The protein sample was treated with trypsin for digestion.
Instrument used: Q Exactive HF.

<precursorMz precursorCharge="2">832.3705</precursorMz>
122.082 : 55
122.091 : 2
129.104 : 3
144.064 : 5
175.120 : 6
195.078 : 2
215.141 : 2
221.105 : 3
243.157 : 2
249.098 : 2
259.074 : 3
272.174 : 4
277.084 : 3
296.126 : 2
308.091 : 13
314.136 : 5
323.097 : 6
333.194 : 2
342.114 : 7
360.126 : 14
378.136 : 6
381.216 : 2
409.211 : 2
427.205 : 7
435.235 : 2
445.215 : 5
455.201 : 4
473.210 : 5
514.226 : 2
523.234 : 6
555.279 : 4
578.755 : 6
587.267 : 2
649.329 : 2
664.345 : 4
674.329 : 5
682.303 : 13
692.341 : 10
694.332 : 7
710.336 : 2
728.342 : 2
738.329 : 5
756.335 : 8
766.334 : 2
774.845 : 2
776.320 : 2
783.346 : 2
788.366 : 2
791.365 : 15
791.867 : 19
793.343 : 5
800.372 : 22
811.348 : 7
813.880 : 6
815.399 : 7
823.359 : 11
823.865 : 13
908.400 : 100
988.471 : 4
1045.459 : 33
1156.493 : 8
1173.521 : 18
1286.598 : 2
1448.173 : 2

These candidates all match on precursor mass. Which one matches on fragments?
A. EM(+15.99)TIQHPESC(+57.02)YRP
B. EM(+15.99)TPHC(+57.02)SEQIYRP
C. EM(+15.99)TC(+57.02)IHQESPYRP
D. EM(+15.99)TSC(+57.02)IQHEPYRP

The peptide is EM(+15.99)TIQHPESC(+57.02)YRP (A).

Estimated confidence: almost certain
Explained peaks:
| m/z | ion |
|---|---|
| 215.141 | internal TI |
| 259.074 | b2-H2O |
| 272.174 | y2 |
| 277.084 | b2 |
| 314.136 | b3-CH4SO |
| 360.126 | b3-H2O |
| 378.136 | b3 |
| 427.205 | b7^2+ |
| 435.235 | y3 |
| 473.210 | b4-H2O |
| 514.226 | y8-H2O^2+ |
| 523.234 | y8^2+ |
| 555.279 | b5-CH4SO |
| 578.755 | y9-NH3^2+ |
| 587.267 | y9^2+ |
| 682.303 | y5 |
| 692.341 | b6-CH4SO |
| 694.332 | y11^2+ |
| 728.342 | a6 |
| 738.329 | b6-H2O |
| 756.335 | b6 |
| 766.334 | b12-NH3^2+ |
| 774.845 | b12^2+ |
| 793.343 | y6-H2O |
| 800.372 | p-CH4SO^2+ |
| 811.348 | y6 |
| 823.359 | p-H2O^2+ |
| 823.865 | p-NH3^2+ |
| 908.400 | y7 |
| 1045.459 | y8 |
| 1156.493 | y9-NH3 |
| 1173.521 | y9 |
| 1286.598 | y10 |